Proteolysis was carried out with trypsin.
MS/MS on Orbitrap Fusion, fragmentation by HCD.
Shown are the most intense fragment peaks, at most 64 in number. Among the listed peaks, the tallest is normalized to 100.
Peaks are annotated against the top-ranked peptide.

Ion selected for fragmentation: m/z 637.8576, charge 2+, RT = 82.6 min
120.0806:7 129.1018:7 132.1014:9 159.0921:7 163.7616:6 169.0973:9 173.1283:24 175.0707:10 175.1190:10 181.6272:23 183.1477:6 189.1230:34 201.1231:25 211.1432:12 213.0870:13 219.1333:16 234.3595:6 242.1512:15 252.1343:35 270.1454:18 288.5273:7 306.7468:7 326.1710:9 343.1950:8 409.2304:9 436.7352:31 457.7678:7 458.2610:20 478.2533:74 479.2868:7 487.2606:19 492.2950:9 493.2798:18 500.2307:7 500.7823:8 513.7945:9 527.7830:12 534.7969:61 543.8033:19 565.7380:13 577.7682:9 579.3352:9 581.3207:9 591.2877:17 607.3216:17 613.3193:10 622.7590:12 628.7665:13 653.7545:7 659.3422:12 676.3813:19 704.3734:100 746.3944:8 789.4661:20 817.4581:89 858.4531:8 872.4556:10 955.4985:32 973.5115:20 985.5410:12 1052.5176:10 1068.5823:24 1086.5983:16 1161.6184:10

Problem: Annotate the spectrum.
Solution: y2 +VA 189.12; y5 +PAT 458.26; y11 1161.62; y11(2+) 581.32; b2 +IP 211.14; b3 +D 326.17; b6 +IQH 704.37; b7 +L 817.46; b7(2+) 409.23; b9 +PA 985.54; b9(2+) 493.28; b10 +T 1086.60; b10(2+) 543.80; y4-H2O 343.20; b10-H2O 1068.58; b10-H2O(2+) 534.80; a2 183.15; a6 676.38; a7 789.47; int(PA) 169.10; int(TV-CO) 173.13; int(TV) 201.12; int(PD) 213.09; int(IQ) 242.15; int(PAT-H2O) 252.13; int(PAT) 270.15; int(IQHL) 492.30; int(PDIQH) 591.29

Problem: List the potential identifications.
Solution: {"IPDIQHLPATVA": "99%"}

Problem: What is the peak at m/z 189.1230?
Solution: Assignment for m/z 189.1230: y2, i.e. the last 2 residues (VA), charge 1+.